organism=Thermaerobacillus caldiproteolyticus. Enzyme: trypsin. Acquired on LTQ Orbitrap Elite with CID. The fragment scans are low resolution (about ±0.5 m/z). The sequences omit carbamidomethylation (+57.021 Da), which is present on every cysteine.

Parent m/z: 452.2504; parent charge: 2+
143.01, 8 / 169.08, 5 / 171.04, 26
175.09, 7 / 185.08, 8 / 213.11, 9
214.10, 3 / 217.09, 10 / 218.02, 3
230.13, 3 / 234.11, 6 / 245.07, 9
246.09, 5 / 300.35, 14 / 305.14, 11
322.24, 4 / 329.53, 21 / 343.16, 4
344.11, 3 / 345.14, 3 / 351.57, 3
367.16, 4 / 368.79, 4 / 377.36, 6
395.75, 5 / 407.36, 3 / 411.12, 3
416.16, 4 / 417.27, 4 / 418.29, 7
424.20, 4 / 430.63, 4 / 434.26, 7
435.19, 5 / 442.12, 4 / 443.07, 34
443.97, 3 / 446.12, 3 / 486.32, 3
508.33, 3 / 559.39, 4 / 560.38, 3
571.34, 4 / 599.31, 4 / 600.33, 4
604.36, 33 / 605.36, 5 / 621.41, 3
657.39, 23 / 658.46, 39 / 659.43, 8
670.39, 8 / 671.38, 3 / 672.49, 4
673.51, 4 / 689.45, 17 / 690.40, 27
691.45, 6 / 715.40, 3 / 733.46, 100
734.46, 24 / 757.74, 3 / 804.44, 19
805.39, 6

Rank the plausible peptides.
VAEWLASK
Certainty: firm, 99%

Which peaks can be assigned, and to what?
| m/z | ion |
|---|---|
| 143.01 | a2+ |
| 171.04 | b2+ |
| 217.09 | y2-NH3+ |
| 234.11 | y2+ |
| 305.14 | y3+ |
| 418.29 | y4+ |
| 443.07 | p-H2O++ |
| 486.32 | b4+ |
| 571.34 | a5+ |
| 599.31 | b5+ |
| 604.36 | y5+ |
| 605.36 | y5+ 13C |
| 670.39 | b6+ |
| 671.38 | b6+ 13C |
| 715.40 | y6-H2O+ |
| 733.46 | y6+ |
| 734.46 | y6+ 13C |
| 804.44 | y7+ |
| 805.39 | y7+ 13C |

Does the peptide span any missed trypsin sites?
No missed sites.

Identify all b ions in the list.
b2, b4, b5 and b6.